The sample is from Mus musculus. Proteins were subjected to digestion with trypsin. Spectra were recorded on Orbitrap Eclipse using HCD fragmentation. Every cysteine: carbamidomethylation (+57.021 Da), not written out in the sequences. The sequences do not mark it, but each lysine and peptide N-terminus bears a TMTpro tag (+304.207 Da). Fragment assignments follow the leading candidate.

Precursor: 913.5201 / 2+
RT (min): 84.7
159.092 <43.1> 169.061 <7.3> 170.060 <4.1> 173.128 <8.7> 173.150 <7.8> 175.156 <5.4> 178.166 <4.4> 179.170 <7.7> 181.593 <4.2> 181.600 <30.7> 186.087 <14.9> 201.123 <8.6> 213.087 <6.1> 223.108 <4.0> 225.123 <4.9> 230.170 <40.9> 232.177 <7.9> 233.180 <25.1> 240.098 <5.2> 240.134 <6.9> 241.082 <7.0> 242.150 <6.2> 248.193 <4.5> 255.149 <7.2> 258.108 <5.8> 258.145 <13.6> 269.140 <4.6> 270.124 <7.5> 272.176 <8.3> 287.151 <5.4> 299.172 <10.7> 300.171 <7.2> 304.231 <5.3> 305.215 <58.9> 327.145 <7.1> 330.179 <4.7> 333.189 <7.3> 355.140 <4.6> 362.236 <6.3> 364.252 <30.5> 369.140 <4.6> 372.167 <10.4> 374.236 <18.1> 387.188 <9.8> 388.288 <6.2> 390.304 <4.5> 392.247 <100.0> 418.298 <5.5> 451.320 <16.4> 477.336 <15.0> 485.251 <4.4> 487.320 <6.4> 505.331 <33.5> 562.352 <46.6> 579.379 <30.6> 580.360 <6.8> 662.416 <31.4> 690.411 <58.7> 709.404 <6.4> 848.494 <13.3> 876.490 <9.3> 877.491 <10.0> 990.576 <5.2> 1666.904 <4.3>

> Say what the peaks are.
451.320 -> y1; 580.360 -> y2; 709.404 -> y3; 392.247 -> b1; 505.331 -> b2; 562.352 -> b3; 690.411 -> b4; 876.490 -> b5; 487.320 -> b2-H2O; 364.252 -> a1; 477.336 -> a2; 662.416 -> a4; 848.494 -> a5; 186.087 -> int. GQ; 240.098 -> int. QE-H2O; 242.150 -> int. LQ; 258.108 -> int. QE; 272.176 -> int. WL-CO; 299.172 -> int. LGQ; 300.171 -> int. WL; 372.167 -> int. GQW; 485.251 -> int. LGQW; 159.092 -> immonium W; 305.215 -> whole tag; 877.491 -> b5 M+1

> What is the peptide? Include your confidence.
SLGQWLQEEK
Probability correct: 0.99

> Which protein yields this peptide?
Carbamoyl-phosphate synthase [ammonia], mitochondrial (Cps1, Q8C196), residues 148 to 157.